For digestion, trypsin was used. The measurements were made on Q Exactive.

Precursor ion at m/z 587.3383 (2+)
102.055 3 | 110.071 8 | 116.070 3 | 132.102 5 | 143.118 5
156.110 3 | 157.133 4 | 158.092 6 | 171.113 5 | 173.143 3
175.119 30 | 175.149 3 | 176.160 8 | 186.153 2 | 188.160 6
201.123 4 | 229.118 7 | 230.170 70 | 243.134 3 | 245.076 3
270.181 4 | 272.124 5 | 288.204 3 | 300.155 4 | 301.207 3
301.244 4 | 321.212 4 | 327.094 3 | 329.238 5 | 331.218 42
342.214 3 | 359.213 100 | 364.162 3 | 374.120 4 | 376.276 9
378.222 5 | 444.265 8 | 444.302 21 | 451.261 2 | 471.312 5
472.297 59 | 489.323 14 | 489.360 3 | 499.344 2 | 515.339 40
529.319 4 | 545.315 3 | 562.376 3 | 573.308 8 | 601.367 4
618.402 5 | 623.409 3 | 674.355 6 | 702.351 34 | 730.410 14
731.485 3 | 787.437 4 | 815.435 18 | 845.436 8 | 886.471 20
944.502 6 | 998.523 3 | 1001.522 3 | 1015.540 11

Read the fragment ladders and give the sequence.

For the precursor at m/z 587.3383 in charge state 2+, the neutral mass is 1172.662 Da.

y ions: C-terminus first, starting mass water plus a proton (19.018):
y1 175.119: +156.101 = R
y2 288.204: +113.085 = L/I
y? 601.367: +313.163 = an unread stretch
y? 730.410: +129.043 = E
y? 845.436: +115.026 = D
The whole peptide (MH+) lies 328.23 above the last y ion, matching V with the terminal +229.16

b ions in order from the N-terminus, measured from a proton (1.007):
b1 329.238: +328.231 = V with the terminal +229.16
b2 444.265: +115.027 = D
b3 573.308: +129.043 = E
b4 702.351: +129.043 = E
b5 815.435: +113.084 = L/I
b6 886.471: +71.036 = A
Between the last b ion and the whole peptide (MH+ - H2O): 269.19 = possibly L/I + R (order not shown)

matched_peptide = (tmt)-VDEEIALR; calculated_mass = 1172.660 Da. These steps cannot tell L from I.

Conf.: near certain
Fragment matches: 102.055 immonium E | 158.092 y1-NH3 | 175.119 y1 | 230.170 whole tag | 288.204 y2 | 301.244 a1 | 329.238 b1 | 342.214 y3-NH3 | 374.120 int(DEE) | 444.265 b2 | 545.315 a3 | 573.308 b3 | 601.367 y5 | 674.355 a4 | 702.351 b4 | 730.410 y6 | 787.437 a5 | 815.435 b5 | 845.436 y7 | 886.471 b6